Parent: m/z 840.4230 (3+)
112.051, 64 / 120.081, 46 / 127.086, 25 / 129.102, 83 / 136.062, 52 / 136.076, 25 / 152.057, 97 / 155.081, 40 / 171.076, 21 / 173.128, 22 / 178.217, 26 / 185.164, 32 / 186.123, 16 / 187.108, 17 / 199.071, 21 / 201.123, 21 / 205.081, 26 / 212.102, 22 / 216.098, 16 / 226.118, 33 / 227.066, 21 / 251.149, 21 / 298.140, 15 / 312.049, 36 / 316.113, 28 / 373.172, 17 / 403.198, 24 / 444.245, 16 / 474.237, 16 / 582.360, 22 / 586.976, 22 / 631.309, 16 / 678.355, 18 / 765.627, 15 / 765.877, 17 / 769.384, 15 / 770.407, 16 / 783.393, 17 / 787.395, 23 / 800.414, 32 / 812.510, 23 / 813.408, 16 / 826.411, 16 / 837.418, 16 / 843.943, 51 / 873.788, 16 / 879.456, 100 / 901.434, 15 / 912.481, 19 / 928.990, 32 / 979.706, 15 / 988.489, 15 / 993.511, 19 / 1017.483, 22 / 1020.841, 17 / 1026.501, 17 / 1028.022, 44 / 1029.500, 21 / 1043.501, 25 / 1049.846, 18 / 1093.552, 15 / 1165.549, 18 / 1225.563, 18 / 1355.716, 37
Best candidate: SDKLNEINEKIAPSFAVESIEDA [99%]
PTMs: none
Error: +1.3 ppm
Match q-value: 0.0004
Measured neutral mass: 2518.247 Da
Residues the ladder does not order: S1-L4, N5-I7, N8-E9, K10-A12, P13-S14, S19-E21, D22-A23
Assignments:
112.051, 64 = ? / 120.081, 46 = imm(F) / 127.086, 25 = ? / 129.102, 83 = ? / 136.062, 52 = ? / 136.076, 25 = ? / 152.057, 97 = ? / 155.081, 40 = ? / 171.076, 21 = ? / 173.128, 22 = ? / 178.217, 26 = ? / 185.164, 32 = ? / 186.123, 16 = ? / 187.108, 17 = ? / 199.071, 21 = ? / 201.123, 21 = ? / 205.081, 26 = y2+ / 212.102, 22 = ? / 216.098, 16 = ? / 226.118, 33 = ? / 227.066, 21 = ? / 251.149, 21 = ? / 298.140, 15 = ? / 312.049, 36 = ? / 316.113, 28 = y3-H2O+ / 373.172, 17 = ? / 403.198, 24 = internal-APSF / 444.245, 16 = b4+ / 474.237, 16 = ? / 582.360, 22 = ? / 586.976, 22 = ? / 631.309, 16 = internal-PSFAVE / 678.355, 18 = b12++ / 765.627, 15 = ? / 765.877, 17 = ? / 769.384, 15 = ? / 770.407, 16 = b14++ / 783.393, 17 = b7-NH3+ / 787.395, 23 = ? / 800.414, 32 = b7+ / 812.510, 23 = ? / 813.408, 16 = ? / 826.411, 16 = ? / 837.418, 16 = ? / 843.943, 51 = b15++ / 873.788, 16 = ? / 879.456, 100 = b16++ / 901.434, 15 = ? / 912.481, 19 = ? / 928.990, 32 = b17++ / 979.706, 15 = ? / 988.489, 15 = ? / 993.511, 19 = b18++ / 1017.483, 22 = ? / 1020.841, 17 = ? / 1026.501, 17 = ? / 1028.022, 44 = b19-H2O++ / 1029.500, 21 = y19-H2O++ / 1043.501, 25 = b9+ / 1049.846, 18 = ? / 1093.552, 15 = ? / 1165.549, 18 = ? / 1225.563, 18 = ? / 1355.716, 37 = b12+

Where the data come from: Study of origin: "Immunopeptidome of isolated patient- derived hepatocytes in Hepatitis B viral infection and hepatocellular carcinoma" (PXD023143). Sample source (organism): Homo sapiens. Recorded for this sample: extract: HLA-I bound peptides (immunoprecipitation). Undigested sample; no protease applied. Mass spectrometer: Orbitrap Fusion Lumos. Fragmentation method: HCD.